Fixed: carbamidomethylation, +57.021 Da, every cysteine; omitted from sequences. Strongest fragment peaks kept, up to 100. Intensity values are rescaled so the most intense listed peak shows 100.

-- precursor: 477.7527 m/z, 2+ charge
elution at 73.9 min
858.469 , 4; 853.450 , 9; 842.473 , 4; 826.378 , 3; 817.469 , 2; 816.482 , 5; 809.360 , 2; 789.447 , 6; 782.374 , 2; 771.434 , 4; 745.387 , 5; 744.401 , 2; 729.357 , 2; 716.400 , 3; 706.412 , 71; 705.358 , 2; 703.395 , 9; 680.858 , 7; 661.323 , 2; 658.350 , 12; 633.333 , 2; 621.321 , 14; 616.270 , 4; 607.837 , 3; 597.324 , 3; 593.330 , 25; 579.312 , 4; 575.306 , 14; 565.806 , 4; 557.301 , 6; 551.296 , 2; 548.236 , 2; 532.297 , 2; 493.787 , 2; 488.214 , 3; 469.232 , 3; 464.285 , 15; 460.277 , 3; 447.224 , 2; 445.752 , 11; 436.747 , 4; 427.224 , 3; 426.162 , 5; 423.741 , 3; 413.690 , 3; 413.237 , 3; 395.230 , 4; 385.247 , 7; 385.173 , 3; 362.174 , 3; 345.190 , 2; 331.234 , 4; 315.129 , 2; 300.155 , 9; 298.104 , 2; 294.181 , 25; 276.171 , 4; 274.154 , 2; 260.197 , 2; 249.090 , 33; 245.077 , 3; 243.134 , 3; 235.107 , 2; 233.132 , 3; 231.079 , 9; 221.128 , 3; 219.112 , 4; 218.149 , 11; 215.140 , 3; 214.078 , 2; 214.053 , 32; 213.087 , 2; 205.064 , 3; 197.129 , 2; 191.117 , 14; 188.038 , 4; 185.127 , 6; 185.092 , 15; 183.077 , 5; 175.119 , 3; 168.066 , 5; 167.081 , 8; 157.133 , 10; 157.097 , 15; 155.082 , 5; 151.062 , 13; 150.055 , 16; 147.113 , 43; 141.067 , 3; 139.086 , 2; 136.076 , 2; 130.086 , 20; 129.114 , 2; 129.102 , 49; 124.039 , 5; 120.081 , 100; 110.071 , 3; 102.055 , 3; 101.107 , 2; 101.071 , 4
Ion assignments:
immonium K	101.11
immonium E	102.06
immonium F	120.08
y1-H2O	129.10
y1-NH3	130.09
y1	147.11
b2-CH4SO	185.09
internal IE-CO	215.14
b2-H2O	231.08
internal IE	243.13
b2	249.09
y2-H2O	276.17
y2	294.18
internal IEG	300.16
b3	362.17
y7-CH4SO^2	395.23
internal IEGI	413.24
y7^2	427.22
parent-CH4SO^2	445.75
internal EGIF	447.22
y4	464.29
b5	548.24
y5	593.33
b6-CH4SO	597.32
b6	661.32
y6	706.41
y7-CH4SO	789.45
y7	853.45
Likeliest peptide: TM[Oxidation]IEGIFK
Conf.: 0.99
Close rivals: -
Intensity explained: 56%; Bonds covered: 7 of 7; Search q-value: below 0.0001; Measured neutral mass: 953.491 Da

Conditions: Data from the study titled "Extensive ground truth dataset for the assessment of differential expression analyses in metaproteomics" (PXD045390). For digestion, trypsin was used. For these measurements the instrument was Orbitrap Exploris 480 and fragmentation was done by HCD.